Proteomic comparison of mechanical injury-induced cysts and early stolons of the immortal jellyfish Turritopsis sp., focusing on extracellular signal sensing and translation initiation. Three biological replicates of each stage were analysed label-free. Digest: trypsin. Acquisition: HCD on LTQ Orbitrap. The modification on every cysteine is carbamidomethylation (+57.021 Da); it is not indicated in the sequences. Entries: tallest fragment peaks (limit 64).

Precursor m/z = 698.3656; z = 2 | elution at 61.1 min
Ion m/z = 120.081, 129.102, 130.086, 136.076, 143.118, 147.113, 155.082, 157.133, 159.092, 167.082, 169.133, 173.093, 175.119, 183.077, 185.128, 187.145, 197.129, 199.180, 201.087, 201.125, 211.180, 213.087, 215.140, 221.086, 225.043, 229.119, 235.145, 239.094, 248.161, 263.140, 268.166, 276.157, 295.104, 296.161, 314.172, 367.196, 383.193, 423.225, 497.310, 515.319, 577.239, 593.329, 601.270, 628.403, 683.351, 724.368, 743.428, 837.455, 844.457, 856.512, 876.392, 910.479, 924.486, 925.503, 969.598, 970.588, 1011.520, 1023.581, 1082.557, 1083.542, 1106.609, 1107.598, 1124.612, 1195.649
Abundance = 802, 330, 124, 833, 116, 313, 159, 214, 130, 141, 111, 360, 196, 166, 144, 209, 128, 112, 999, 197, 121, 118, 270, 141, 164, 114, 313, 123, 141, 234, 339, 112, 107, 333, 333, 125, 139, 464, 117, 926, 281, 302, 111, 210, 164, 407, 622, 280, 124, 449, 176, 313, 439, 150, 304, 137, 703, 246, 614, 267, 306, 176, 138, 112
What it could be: {"EALASSLMGIFEK": "80%", "EALASSLMGLFEK": "20%"}
Neutral mass: 1394.717 Da
Peak annotations under the best match: 120.081 Imm-F; 129.102 y1-H2O; 130.086 y1-NH3; 147.113 y1; 173.093 a2; 183.077 b2-H2O; 201.087 b2; 276.157 y2; 296.161 b3-H2O; 314.172 b3; 367.196 b4-H2O; 423.225 y3; 593.329 y5; 724.368 y6; 837.455 y7; 924.486 y8; 1011.520 y9; 1082.557 y10; 1195.649 y11